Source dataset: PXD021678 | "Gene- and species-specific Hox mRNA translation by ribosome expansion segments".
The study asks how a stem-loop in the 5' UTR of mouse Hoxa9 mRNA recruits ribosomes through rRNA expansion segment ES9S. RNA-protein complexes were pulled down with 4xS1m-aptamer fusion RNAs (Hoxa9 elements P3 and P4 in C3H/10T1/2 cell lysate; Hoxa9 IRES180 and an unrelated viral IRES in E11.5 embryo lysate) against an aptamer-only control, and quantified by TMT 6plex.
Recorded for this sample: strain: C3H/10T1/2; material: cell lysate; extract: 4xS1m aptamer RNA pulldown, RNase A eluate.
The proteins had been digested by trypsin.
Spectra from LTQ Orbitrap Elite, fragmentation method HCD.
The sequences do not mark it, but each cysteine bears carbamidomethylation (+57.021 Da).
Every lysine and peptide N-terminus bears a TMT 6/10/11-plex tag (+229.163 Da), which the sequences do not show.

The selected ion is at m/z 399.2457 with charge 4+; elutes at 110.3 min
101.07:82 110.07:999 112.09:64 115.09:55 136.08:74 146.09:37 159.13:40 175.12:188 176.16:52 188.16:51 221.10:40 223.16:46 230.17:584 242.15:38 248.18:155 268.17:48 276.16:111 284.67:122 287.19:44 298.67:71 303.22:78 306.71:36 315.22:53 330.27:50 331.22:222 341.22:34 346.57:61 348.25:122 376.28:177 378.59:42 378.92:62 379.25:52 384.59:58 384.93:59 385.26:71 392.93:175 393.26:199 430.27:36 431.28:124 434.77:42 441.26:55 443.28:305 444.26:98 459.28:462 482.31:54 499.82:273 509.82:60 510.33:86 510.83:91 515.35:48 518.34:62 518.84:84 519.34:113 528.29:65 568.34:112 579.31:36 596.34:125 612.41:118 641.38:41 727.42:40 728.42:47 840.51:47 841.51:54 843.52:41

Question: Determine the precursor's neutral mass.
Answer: The calculation (m/z − 1.00728) × 4 returns 1592.954 Da.

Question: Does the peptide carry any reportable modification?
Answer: None to report.

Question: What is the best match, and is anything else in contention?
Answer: TQHIQQPRK
Confidence: 99%
Lower-ranked matches: none in contention

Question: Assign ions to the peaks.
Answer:
| m/z | ion |
|---|---|
| 110.07 | imm. H |
| 230.17 | tag ion |
| 459.28 | b(2) |
| 443.28 | y(5)++ |
| 499.82 | y(6)++ |
| 331.22 | b(1) |
| 376.28 | y(1) |
| 596.34 | b(3) |
| 431.28 | a(2) |
| 612.41 | y(3)-NH3 |
| 568.34 | y(7)++ |
| 101.07 | imm. Q |
| 303.22 | a(1) |
| 298.67 | b(3)++ |
| 112.09 | imm. R-NH3 |
| 441.26 | b(2)-H2O |
| 315.22 | y(3)++ |
| 379.25 | y(4)++ |
| 515.35 | y(2)-NH3 |
| 434.77 | y(5)-NH3++ |
| 242.15 | int(IQ) |
| 306.71 | y(3)-NH3++ |
| 579.31 | b(3)-NH3 |